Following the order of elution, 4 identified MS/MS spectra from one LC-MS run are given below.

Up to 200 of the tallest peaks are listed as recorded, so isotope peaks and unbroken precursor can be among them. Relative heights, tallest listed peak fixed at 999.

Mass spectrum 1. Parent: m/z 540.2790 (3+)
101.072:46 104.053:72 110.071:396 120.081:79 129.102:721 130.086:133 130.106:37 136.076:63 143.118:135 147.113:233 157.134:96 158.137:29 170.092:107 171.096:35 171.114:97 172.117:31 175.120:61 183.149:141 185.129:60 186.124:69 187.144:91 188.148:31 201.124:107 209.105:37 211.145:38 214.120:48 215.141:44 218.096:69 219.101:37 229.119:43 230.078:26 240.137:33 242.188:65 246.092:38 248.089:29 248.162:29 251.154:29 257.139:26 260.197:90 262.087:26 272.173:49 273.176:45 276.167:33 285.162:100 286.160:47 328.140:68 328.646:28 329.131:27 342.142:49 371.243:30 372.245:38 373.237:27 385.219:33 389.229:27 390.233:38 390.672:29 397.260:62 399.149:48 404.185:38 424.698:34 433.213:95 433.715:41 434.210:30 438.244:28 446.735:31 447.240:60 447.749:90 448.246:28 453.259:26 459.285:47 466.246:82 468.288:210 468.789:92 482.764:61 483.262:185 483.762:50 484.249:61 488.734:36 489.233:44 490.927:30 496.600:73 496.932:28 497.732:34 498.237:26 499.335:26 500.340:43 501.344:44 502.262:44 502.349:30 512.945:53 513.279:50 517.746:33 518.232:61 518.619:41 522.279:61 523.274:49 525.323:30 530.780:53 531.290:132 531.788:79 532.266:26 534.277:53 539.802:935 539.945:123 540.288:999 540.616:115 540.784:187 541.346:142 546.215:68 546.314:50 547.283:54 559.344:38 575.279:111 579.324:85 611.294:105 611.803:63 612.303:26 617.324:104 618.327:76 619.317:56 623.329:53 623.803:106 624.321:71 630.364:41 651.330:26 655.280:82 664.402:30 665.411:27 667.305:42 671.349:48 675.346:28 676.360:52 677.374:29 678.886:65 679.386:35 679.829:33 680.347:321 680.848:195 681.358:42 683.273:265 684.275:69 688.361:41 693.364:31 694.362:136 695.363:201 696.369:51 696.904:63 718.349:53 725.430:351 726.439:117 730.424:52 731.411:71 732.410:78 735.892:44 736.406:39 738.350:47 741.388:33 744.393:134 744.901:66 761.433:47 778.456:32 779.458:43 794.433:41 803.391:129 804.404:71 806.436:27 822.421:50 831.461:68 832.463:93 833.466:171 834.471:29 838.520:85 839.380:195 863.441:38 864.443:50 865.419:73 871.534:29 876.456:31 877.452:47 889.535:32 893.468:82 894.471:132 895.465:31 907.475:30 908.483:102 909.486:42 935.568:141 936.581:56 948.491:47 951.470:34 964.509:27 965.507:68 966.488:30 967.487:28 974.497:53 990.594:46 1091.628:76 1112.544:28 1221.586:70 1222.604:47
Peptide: M(+15.99)NHFHPLTVQHIK via the M+1 peak
Reliability: 85%
Mods: oxidation on M1
Molecular formula: C73H112N22O18S
Intensity explained: 26%
Precursor neutral mass: 1617.815 Da (M+1 peak)
Peak annotations:
| m/z | ion |
|---|---|
| 101.072 | Imm-Q |
| 104.053 | Imm-M |
| 110.071 | Imm-H |
| 120.081 | Imm-F |
| 129.102 | y_1-18 |
| 130.086 | y_1-17 |
| 130.106 | y_1-18+i |
| 147.113 | y_1 |
| 242.188 | y_2-18 |
| 260.197 | y_2 |
| 262.087 | b_2 |
| 342.142 | b_5^2 |
| 390.672 | b_6^2 |
| 397.260 | y_3 |
| 399.149 | b_3 |
| 459.285 | y_8-18^2 |
| 468.288 | y_8^2 |
| 468.789 | y_8^2+i |
| 488.734 | b_8-18^2 |
| 489.233 | b_8-18^2+i |
| 497.732 | b_8^2 |
| 498.237 | b_8^2+i |
| 518.619 | p-64^3 |
| 525.323 | y_4 |
| 534.277 | p-17^3 |
| 546.215 | b_4 |
| 611.294 | b_10^2 |
| 655.280 | a_5 |
| 678.886 | y_11^2 |
| 679.386 | y_11^2+i |
| 679.829 | b_11^2 |
| 683.273 | b_5 |
| 684.275 | b_5+i |
| 725.430 | y_6 |
| 726.439 | y_6+i |
| 735.892 | y_12^2 |
| 838.520 | y_7 |
| 935.568 | y_8 |
| 1221.586 | b_10 |

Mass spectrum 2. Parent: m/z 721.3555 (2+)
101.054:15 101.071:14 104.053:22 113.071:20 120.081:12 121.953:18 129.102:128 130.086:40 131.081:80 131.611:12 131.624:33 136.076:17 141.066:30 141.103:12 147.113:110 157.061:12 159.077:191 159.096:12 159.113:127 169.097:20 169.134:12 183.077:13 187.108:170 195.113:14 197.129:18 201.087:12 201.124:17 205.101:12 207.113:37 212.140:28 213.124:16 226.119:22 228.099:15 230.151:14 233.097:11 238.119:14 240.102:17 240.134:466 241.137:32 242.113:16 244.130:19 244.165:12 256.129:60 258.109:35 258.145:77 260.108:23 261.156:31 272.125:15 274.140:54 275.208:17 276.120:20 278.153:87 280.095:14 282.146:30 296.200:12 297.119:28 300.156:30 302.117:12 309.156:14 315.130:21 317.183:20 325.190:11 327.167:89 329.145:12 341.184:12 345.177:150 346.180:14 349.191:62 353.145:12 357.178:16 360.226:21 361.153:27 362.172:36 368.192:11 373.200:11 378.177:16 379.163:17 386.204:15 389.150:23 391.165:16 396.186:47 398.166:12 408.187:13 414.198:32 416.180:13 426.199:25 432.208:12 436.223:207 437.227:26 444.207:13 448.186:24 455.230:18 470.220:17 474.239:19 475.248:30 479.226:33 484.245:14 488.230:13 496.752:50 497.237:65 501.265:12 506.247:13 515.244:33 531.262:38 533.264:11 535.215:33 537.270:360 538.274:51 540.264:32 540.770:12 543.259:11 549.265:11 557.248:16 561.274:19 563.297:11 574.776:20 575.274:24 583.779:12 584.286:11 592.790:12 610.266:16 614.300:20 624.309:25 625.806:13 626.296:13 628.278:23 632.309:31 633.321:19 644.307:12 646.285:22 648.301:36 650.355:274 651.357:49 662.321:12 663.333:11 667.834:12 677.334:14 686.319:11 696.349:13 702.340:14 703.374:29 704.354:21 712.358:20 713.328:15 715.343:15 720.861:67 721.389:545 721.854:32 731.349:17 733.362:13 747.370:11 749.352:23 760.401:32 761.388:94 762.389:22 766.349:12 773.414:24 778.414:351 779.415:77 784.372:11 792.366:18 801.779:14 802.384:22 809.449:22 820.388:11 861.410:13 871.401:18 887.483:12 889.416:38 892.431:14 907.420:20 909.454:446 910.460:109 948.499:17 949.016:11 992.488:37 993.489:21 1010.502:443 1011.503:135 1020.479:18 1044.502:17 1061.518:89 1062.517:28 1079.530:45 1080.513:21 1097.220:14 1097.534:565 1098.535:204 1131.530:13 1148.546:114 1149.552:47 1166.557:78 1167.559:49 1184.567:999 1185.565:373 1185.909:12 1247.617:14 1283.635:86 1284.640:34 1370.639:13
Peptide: ASVSSTMQITSAMK
Reliability: 99%
Mods: none
Molecular formula: C58H104N16O22S2
Intensity explained: 72%
Precursor neutral mass: 1440.696 Da
Peak annotations:
| m/z | ion |
|---|---|
| 101.071 | Imm-Q |
| 104.053 | Imm-M |
| 129.102 | y_1-18 |
| 130.086 | y_1-17 |
| 131.081 | a_2 |
| 141.066 | b_2-18 |
| 147.113 | y_1 |
| 159.077 | b_2 |
| 159.113 | internal-SV-28 |
| 169.097 | internal-SV-18 |
| 187.108 | internal-SV |
| 205.101 | internal-TM-28 |
| 230.151 | a_3 |
| 233.097 | internal-TM |
| 240.134 | b_3-18 |
| 241.137 | b_3-18+i |
| 256.129 | internal-SVS-18 |
| 258.109 | internal-SST-18 |
| 258.145 | b_3 |
| 260.108 | internal-MQ |
| 274.140 | internal-SVS |
| 276.120 | internal-SST |
| 278.153 | y_2 |
| 317.183 | a_4 |
| 327.167 | b_4-18 |
| 345.177 | b_4 |
| 346.180 | b_4+i |
| 349.191 | y_3 |
| 361.153 | internal-TMQ |
| 391.165 | internal-TSAM |
| 414.198 | b_5-18 |
| 432.208 | b_5 |
| 436.223 | y_4 |
| 437.227 | y_4+i |
| 448.186 | internal-STMQ |
| 455.230 | y_8^2 |
| 474.239 | internal-TMQI |
| 496.752 | y_9-18^2 |
| 497.237 | y_9-17^2 |
| 515.244 | b_6-18 |
| 537.270 | y_5 |
| 538.274 | y_5+i |
| 540.264 | y_10-18^2 |
| 540.770 | y_10-18^2+i |
| 549.265 | y_10^2 |
| 583.779 | y_11-18^2 |
| 584.286 | y_11-18^2+i |
| 592.790 | y_11^2 |
| 646.285 | b_7-18 |
| 650.355 | y_6 |
| 651.357 | y_6+i |
| 760.401 | y_7-18 |
| 761.388 | y_7-17 |
| 762.389 | y_7-17+i |
| 778.414 | y_7 |
| 779.415 | y_7+i |
| 892.431 | y_8-17 |
| 909.454 | y_8 |
| 910.460 | y_8+i |
| 992.488 | y_9-18 |
| 993.489 | y_9-18+i |
| 1010.502 | y_9 |
| 1011.503 | y_9+i |
| 1079.530 | y_10-18 |
| 1080.513 | y_10-17 |
| 1097.534 | y_10 |
| 1098.535 | y_10+i |
| 1166.557 | y_11-18 |
| 1167.559 | y_11-18+i |
| 1184.567 | y_11 |
| 1185.565 | y_11+i |
| 1283.635 | y_12 |
| 1284.640 | y_12+i |

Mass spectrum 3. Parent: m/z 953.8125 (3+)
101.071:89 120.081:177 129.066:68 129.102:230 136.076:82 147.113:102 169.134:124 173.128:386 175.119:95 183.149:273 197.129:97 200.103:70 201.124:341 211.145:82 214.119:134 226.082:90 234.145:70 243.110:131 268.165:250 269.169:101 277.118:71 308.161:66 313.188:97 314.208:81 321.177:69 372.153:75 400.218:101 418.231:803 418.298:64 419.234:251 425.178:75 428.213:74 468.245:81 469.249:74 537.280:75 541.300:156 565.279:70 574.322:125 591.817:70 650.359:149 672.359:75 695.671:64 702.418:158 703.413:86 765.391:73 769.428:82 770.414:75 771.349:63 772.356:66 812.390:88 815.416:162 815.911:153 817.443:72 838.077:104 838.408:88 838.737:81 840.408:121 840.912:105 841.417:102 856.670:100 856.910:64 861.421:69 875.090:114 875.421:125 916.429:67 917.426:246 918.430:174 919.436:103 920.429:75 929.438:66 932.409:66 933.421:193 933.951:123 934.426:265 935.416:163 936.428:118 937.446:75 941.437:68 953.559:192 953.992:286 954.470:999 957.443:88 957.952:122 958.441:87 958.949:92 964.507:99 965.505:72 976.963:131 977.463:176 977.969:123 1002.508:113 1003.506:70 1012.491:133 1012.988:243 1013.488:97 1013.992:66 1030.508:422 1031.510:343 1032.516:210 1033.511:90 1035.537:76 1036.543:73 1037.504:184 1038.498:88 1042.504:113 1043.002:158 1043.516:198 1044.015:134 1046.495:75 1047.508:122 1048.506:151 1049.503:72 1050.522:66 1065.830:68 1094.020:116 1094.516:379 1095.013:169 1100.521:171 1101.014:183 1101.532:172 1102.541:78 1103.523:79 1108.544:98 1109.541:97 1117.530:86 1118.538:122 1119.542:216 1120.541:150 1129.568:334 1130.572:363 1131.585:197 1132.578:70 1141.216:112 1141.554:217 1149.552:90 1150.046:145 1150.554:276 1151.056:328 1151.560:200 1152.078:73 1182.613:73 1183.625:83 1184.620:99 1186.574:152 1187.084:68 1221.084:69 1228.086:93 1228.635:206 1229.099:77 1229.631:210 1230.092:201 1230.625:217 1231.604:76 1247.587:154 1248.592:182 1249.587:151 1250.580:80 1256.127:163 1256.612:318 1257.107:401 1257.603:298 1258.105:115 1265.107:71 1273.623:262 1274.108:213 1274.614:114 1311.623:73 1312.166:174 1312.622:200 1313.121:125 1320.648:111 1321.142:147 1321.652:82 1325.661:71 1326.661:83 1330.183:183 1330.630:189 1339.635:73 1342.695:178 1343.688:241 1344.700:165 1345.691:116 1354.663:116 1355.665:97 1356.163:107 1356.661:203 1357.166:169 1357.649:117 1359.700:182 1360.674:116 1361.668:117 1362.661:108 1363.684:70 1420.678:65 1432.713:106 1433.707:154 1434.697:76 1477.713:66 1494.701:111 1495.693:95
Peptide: SILSSALYASWGKGGGGGTAGNTDLFNTR via the M+1 peak
Reliability: 90%
Mods: none
Molecular formula: C124H192N36O42
Intensity explained: 21%
Precursor neutral mass: 2858.416 Da (M+1 peak)
Peak annotations:
| m/z | ion |
|---|---|
| 120.081 | Imm-F |
| 136.076 | Imm-Y |
| 173.128 | a_2 |
| 175.119 | y_1 |
| 201.124 | b_2 |
| 314.208 | b_3 |
| 537.280 | y_4 |
| 541.300 | b_6-18 |
| 650.359 | y_5 |
| 765.391 | y_6 |
| 817.443 | b_8-18 |
| 840.408 | y_18^2 |
| 840.912 | y_18^2+i |
| 841.417 | y_18^2+2i |
| 976.963 | y_20^2 |
| 977.463 | y_20^2+i |
| 977.969 | y_20^2+2i |
| 1012.491 | y_21^2 |
| 1012.988 | y_21^2+i |
| 1013.488 | y_21^2+2i |
| 1013.992 | y_21^2+3i |
| 1037.504 | y_9 |
| 1047.508 | b_23^2 |
| 1094.020 | y_22^2 |
| 1094.516 | y_22^2+i |
| 1095.013 | y_22^2+2i |
| 1108.544 | y_10 |
| 1109.541 | y_10+i |
| 1150.554 | y_23^2 |
| 1151.056 | y_23^2+i |
| 1151.560 | y_23^2+2i |
| 1221.084 | y_25-17^2 |
| 1248.592 | y_12-18 |
| 1249.587 | y_12-18+i |
| 1250.580 | y_12-18+2i |
| 1320.648 | y_27-18^2 |
| 1321.142 | y_27-18^2+i |
| 1321.652 | y_27-18^2+2i |
| 1494.701 | y_16 |
| 1495.693 | y_16+i |

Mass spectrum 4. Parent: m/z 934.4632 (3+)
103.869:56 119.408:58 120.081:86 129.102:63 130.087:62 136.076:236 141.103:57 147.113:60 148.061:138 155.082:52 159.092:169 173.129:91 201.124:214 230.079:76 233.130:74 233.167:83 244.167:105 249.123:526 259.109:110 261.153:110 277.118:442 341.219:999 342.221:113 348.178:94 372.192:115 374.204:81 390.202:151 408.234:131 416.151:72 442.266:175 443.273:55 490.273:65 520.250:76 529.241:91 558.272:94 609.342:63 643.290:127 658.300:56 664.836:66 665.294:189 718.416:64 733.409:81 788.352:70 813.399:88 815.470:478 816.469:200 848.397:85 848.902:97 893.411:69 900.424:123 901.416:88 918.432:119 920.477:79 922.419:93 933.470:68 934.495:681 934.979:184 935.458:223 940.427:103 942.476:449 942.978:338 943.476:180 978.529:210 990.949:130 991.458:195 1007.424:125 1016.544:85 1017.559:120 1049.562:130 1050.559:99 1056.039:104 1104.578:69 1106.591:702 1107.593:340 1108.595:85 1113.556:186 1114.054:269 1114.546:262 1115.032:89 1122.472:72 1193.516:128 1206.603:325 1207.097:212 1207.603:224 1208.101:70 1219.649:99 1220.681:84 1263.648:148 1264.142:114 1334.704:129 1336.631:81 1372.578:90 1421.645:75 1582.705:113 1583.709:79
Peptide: EFLWDNIPESTLDIGAYPYITPPK and a sodium ion in place of a proton (+21.982 Da), position not fixed by the fragments
Reliability: 90%
Precursor neutral mass: 2800.368 Da
Peak annotations:
| m/z | ion |
|---|---|
| 120.081 | Imm-F |
| 129.102 | y_1-18 |
| 130.087 | y_1-17 |
| 136.076 | Imm-Y |
| 147.113 | y_1 |
| 159.092 | Imm-W |
| 230.079 | internal-DN |
| 244.167 | y_2 |
| 249.123 | a_2 |
| 259.109 | b_2-18 |
| 277.118 | b_2 |
| 341.219 | y_3 |
| 342.221 | y_3+i |
| 372.192 | b_3-18 |
| 390.202 | b_3 |
| 408.234 | y_7^2 |
| 442.266 | y_4 |
| 443.273 | y_4+i |
| 529.241 | internal-LWDN |
| 558.272 | b_4-18 |
| 718.416 | y_6 |
| 815.470 | y_7 |
| 816.469 | y_7+i |
| 900.424 | b_7-18 |
| 901.416 | b_7-17 |
| 918.432 | b_7 |
| 942.476 | y_17^2 |
| 942.978 | y_17^2+i |
| 943.476 | y_17^2+2i |
| 978.529 | y_8 |
| 1049.562 | y_9 |
| 1050.559 | y_9+i |
| 1056.039 | y_19^2 |
| 1106.591 | y_10 |
| 1107.593 | y_10+i |
| 1108.595 | y_10+2i |
| 1113.556 | y_20^2 |
| 1114.054 | y_20^2+i |
| 1114.546 | y_20^2+2i |
| 1206.603 | y_21^2 |
| 1207.097 | y_21^2+i |
| 1207.603 | y_21^2+2i |
| 1208.101 | y_21^2+3i |
| 1334.704 | y_12 |
| 1582.705 | b_13 |
| 1583.709 | b_13+i |

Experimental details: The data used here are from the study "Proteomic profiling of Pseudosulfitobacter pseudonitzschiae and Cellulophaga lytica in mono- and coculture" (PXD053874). Species listed for the study: Cellulophaga lytica and Pseudosulfitobacter pseudonitzschiae. The study examines how coculture on agar affects the proteomes of the marine bacteria Pseudosulfitobacter pseudonitzschiae SW and Cellulophaga lytica PlyA2, which interact through microbial hitchhiking. Monocultures of each strain and cocultures were grown on rich marine agar, with four biological replicate plates per condition, and analysed by label-free shotgun proteomics. Cells harvested from RMAR agar plates, lysed in SDS/DTT buffer by sonication, digested using protein aggregation capture on microparticles; nano-LC (nLC1000) Orbitrap Exploris 480 data-dependent MS/MS, label-free quantification with MaxQuant. Sample details: material: cells from agar colonies; medium: RMAR agar (1.2% agar). The peptides come from proteins digested with trypsin. The instrument in this experiment was Orbitrap Exploris 480; ions were fragmented by HCD.